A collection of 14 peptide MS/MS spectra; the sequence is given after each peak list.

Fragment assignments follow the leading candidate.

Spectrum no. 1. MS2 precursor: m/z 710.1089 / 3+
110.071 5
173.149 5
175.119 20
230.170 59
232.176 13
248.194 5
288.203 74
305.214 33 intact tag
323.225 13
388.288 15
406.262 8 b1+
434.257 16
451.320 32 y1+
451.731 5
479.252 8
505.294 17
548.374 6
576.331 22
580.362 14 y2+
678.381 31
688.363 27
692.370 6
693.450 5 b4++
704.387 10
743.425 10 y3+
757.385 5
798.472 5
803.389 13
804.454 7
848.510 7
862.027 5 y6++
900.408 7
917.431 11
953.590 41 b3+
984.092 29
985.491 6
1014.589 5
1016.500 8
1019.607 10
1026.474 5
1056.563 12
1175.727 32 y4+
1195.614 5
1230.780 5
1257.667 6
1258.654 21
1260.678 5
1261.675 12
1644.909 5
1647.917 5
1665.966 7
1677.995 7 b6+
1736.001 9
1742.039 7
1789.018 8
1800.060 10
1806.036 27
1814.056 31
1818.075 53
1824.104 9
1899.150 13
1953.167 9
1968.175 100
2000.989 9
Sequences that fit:
- [+304.2071]-TK[+304.2071]DK[+304.2071]YEK[+304.2071] 90%

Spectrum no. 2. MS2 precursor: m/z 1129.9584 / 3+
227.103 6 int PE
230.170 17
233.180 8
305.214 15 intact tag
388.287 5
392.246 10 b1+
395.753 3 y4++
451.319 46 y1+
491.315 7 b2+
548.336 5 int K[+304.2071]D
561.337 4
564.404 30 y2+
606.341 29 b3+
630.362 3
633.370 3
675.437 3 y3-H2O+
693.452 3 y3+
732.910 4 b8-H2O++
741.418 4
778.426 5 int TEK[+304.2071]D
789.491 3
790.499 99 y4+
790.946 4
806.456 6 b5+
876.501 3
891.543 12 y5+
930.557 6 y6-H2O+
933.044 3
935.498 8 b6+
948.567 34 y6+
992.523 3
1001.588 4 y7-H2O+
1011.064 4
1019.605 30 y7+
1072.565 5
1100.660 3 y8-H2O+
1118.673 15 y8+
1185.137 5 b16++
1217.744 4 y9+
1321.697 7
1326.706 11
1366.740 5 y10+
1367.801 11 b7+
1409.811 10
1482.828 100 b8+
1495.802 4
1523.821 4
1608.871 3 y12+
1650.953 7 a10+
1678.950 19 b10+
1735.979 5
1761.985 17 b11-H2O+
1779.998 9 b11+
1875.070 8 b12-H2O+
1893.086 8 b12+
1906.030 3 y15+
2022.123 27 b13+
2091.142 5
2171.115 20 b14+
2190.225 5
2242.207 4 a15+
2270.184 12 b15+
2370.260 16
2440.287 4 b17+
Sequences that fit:
- [+304.2071]-SVDVTEK[+304.2071]DPVTLEC[+45.9877]VVAGTPELK[+304.2071] 90%

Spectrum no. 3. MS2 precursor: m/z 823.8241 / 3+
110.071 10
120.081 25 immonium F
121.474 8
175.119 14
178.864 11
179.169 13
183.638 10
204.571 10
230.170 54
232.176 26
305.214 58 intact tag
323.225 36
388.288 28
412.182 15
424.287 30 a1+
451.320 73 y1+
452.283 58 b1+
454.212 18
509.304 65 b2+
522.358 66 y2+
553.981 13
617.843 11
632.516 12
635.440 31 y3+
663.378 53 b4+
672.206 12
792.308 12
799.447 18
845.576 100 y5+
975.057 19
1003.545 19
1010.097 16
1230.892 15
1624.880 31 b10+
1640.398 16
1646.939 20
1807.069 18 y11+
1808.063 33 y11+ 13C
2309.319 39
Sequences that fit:
- [+304.2071]-FGPGPPC[+45.9877]VSK[+304.2071]PLLAK[+304.2071] 90%

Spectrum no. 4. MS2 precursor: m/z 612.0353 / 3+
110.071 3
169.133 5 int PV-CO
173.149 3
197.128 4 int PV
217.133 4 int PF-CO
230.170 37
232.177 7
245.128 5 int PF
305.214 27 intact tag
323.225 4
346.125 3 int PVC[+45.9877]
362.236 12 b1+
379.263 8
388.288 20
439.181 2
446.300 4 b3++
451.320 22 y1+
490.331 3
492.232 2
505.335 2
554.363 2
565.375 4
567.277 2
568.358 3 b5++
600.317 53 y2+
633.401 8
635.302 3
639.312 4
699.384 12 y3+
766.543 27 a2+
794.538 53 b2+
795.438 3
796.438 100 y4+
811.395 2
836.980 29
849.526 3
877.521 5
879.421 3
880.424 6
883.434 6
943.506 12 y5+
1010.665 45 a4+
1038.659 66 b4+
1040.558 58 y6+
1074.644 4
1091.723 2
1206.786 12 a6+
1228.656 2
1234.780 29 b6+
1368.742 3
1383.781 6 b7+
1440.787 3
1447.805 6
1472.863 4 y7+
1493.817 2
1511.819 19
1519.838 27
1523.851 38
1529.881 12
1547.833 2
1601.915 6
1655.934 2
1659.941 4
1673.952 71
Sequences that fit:
- [+304.2071]-GK[+304.2071]PFPVC[+45.9877]K[+304.2071] 90%

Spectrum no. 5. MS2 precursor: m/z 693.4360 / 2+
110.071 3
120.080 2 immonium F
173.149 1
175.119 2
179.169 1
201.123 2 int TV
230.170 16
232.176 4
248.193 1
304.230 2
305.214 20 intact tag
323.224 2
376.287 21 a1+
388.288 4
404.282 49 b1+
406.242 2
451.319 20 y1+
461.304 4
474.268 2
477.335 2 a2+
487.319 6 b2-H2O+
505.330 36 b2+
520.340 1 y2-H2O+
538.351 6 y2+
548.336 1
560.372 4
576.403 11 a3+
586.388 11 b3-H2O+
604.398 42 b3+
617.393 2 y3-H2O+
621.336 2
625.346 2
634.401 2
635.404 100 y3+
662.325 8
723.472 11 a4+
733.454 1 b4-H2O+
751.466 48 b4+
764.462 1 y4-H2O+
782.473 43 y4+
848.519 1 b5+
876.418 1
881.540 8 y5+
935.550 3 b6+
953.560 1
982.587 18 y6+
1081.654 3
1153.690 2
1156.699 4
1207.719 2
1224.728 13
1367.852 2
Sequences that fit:
- [+304.2071]-VTVFPSK[+304.2071] 99%

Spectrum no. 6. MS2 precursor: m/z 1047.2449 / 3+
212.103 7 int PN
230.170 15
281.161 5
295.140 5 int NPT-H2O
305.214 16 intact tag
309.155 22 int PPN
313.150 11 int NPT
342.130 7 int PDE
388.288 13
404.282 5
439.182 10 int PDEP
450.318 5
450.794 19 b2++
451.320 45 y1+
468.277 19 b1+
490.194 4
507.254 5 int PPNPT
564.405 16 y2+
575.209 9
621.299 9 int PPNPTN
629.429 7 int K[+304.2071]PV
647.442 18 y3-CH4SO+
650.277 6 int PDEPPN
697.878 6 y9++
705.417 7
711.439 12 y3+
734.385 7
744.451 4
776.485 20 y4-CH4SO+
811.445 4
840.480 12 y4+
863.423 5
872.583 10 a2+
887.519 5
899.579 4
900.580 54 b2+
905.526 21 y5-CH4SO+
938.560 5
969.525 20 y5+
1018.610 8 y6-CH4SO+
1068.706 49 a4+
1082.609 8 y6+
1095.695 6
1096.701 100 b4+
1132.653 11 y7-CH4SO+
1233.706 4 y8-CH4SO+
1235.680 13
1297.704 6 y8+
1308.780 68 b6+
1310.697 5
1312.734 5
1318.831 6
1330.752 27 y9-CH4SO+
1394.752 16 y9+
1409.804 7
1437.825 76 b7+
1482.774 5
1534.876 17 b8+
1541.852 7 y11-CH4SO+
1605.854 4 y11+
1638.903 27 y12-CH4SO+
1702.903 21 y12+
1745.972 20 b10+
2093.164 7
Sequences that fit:
- [+304.2071]-YK[+304.2071]PVPDEPPNPTNIEEM[+15.9949]LK[+304.2071] 99%

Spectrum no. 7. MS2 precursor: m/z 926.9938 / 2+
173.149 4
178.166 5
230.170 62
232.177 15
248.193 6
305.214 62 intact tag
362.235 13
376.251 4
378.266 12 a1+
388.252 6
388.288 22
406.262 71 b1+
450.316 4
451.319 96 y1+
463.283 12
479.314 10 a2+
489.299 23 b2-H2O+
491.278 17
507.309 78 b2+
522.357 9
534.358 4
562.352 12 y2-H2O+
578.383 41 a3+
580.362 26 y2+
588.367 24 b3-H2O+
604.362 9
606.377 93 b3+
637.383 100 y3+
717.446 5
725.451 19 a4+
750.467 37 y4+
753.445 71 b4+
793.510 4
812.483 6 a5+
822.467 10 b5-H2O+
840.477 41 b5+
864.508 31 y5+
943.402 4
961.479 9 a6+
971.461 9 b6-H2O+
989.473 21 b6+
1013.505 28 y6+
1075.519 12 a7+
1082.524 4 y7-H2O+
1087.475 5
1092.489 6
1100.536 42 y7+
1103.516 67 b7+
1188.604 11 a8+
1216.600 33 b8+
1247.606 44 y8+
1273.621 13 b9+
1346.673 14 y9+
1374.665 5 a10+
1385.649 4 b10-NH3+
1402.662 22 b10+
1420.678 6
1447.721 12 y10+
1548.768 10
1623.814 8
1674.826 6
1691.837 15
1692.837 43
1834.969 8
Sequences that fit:
- [+304.2071]-TTVFSC[+45.9877]NLGEK[+304.2071] 90%

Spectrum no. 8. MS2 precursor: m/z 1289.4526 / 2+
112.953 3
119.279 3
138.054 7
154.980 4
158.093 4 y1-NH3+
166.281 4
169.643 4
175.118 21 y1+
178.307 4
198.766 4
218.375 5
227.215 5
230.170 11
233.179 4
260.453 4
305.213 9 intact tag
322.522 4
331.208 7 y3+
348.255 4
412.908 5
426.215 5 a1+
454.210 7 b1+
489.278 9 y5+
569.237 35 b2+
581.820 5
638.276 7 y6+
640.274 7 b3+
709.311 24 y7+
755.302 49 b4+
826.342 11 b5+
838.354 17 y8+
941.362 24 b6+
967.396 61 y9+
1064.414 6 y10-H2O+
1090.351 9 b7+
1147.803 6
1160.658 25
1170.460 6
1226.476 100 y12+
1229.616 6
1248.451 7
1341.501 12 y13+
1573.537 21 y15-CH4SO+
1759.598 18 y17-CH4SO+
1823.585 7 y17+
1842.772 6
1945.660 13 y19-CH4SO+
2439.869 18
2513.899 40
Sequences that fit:
- [+304.2071]-C[+45.9877]DADADC[+45.9877]M[+15.9949]DGSDEEAC[+45.9877]GTGVR 90%

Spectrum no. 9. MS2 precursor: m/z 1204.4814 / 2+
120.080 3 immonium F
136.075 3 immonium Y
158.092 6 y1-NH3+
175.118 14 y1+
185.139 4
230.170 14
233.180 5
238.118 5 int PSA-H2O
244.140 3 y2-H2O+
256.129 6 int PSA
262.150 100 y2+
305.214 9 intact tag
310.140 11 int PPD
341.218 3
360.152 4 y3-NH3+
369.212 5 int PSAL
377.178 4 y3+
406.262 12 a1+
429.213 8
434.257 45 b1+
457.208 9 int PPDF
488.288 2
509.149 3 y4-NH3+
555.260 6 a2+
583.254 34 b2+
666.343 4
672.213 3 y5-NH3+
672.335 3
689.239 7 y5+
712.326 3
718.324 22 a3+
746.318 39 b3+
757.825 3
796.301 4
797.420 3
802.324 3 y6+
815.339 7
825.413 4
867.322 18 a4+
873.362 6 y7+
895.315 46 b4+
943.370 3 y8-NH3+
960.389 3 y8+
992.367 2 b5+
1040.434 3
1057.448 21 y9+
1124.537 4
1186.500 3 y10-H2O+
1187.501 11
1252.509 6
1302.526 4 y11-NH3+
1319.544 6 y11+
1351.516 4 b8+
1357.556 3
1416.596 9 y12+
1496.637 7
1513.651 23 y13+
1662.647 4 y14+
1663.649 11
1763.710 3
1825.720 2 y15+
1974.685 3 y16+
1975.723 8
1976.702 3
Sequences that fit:
- [+304.2071]-EC[+45.9877]YC[+45.9877]PPDFPSALYC[+45.9877]DSR 90%

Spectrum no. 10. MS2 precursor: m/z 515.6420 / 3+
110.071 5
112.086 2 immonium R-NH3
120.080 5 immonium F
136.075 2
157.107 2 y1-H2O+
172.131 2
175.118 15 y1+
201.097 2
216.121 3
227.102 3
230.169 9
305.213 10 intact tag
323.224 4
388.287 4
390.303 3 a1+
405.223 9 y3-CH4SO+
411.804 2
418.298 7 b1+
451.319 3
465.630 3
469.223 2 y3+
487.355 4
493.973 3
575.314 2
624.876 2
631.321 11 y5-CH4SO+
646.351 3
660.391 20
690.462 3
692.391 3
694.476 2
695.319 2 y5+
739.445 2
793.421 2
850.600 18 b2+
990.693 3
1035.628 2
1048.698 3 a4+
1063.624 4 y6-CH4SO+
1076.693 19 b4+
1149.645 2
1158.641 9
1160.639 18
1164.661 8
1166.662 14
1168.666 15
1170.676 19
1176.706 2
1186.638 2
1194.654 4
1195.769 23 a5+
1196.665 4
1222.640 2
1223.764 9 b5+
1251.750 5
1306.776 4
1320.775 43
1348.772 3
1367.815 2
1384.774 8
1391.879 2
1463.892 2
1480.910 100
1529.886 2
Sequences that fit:
- [+304.2071]-LK[+304.2071]PEFM[+15.9949]R 98%

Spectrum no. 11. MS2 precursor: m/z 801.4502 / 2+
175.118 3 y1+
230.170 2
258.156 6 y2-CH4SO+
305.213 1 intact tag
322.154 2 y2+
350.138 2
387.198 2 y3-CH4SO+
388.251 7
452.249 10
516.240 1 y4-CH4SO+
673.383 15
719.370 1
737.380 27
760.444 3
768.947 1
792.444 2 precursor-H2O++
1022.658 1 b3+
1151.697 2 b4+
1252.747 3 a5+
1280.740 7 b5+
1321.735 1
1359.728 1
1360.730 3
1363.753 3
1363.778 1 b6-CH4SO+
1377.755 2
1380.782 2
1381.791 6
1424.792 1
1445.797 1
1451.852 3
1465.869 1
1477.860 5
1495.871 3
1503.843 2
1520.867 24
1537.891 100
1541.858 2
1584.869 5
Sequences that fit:
- [+304.2071]-K[+304.2071]REEEM[+15.9949]R 90%

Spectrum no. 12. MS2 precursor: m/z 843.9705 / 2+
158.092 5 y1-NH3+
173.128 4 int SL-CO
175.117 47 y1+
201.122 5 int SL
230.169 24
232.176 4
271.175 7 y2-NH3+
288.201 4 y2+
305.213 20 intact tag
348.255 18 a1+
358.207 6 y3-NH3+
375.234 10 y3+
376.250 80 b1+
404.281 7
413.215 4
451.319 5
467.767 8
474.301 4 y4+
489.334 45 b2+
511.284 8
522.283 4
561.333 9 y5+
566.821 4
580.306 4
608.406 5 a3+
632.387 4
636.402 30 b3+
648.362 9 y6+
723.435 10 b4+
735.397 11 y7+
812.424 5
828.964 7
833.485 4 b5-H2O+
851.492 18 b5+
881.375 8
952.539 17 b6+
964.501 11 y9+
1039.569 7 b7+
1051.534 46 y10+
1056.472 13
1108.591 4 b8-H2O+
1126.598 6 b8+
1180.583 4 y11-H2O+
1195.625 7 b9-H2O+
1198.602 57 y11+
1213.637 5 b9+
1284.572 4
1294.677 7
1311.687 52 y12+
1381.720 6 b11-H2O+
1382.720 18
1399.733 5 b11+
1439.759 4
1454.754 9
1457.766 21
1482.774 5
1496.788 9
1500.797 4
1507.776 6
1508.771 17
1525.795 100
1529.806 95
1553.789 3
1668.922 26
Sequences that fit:
- [+304.2071]-ALFSQTSSSVSLR 99%

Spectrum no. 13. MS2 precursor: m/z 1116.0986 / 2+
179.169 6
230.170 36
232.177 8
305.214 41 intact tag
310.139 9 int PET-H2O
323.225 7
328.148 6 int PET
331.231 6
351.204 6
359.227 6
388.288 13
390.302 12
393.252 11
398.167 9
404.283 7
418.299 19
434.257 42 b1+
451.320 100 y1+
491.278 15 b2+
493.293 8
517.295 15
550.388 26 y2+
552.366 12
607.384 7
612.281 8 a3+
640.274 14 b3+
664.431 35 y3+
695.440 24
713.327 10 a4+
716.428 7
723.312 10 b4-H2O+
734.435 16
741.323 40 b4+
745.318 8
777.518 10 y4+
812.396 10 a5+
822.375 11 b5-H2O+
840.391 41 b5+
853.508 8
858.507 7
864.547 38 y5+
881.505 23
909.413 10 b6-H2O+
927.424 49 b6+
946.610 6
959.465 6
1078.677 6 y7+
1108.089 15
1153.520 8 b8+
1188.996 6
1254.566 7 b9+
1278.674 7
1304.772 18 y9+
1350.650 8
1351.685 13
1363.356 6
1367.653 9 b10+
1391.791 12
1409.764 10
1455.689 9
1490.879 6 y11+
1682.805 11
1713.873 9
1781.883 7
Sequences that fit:
- [+304.2071]-EGC[+45.9877]TVSPETISLNVK[+304.2071] 90%

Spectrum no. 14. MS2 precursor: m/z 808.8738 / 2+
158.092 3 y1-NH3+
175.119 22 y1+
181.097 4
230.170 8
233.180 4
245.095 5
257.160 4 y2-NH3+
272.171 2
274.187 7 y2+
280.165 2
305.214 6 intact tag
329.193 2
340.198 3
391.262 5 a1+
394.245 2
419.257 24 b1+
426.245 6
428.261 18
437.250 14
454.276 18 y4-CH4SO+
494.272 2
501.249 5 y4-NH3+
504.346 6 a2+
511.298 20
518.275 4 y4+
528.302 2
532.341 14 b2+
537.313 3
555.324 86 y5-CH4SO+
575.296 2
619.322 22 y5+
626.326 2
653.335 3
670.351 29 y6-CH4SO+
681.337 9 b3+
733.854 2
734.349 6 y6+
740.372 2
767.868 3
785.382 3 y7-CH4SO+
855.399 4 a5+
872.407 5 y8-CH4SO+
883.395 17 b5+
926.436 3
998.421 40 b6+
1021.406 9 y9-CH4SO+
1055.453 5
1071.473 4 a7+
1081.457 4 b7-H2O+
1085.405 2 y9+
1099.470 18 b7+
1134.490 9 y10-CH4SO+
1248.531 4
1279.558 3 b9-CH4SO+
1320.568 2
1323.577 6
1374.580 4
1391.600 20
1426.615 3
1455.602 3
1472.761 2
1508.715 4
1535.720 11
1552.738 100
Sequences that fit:
- [+304.2071]-NLC[+45.9877]SDDTPM[+15.9949]VR 90%

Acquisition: This one is from Mus musculus. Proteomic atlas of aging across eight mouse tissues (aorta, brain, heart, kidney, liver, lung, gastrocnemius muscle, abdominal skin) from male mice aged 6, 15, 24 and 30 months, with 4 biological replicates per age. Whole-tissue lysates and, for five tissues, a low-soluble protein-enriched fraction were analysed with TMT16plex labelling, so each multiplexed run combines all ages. The protease here was trypsin. Spectra were acquired on Orbitrap Fusion Lumos.